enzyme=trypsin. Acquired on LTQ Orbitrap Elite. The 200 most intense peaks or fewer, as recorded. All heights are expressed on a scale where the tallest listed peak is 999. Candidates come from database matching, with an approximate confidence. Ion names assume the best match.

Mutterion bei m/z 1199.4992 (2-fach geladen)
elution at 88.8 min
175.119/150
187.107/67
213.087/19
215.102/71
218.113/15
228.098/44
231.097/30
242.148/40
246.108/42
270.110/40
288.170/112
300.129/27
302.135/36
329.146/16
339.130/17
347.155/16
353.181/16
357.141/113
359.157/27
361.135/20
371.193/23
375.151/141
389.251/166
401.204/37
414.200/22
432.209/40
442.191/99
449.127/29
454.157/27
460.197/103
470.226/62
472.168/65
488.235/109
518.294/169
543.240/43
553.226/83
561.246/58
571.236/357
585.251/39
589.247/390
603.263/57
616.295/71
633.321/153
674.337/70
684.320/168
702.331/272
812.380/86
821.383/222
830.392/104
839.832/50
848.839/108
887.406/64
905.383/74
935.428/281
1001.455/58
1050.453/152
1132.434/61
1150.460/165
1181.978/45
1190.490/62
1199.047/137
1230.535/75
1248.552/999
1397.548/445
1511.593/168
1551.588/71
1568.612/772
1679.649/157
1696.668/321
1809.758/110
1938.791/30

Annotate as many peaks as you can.
175.119 y1 | 389.251 y3 | 518.294 y4 | 633.321 y5 | 821.383 y7 | 935.428 y8 | 1050.453 y9 | 1248.552 y11 | 1397.548 y12 | 1511.593 y13 | 1568.612 y14 | 1696.668 y15 | 848.839 y15^2 | 1809.758 y16 | 905.383 y16^2 | 1938.791 y17 | 215.102 b2 | 302.135 b3 | 359.157 b4 | 589.247 b6 | 702.331 b7 | 830.392 b8 | 887.406 b9 | 1001.455 b10 | 1150.460 b11 | 616.295 y5-NH3 | 1230.535 y11-H2O | 1551.588 y14-NH3 | 1679.649 y15-NH3 | 839.832 y15-H2O^2 | 442.191 b5-H2O | 571.236 b6-H2O | 684.320 b7-H2O | 812.380 b8-H2O | 1132.434 b11-H2O | 187.107 a2 | 674.337 a7 | 1190.490 parent-H2O^2 | 213.087 internal-TE-H2O | 228.098 internal-SGT-H2O | 231.097 internal-TE | 242.148 internal-IQ | 246.108 internal-SGT | 300.129 internal-QGN | 353.181 internal-EIQ-H2O | 371.193 internal-EIQ | 375.151 internal-SGTE | 401.204 internal-GTEI | 449.127 internal-QGNC[Methylthio]

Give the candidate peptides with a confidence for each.
DVSGTEIQGNC[Methylthio]PTDNGMDETIR
How sure: 99%

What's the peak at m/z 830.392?
Peak at m/z 830.392, assigned b8: the first 8 residues (DVSGTEIQ), charge 1+.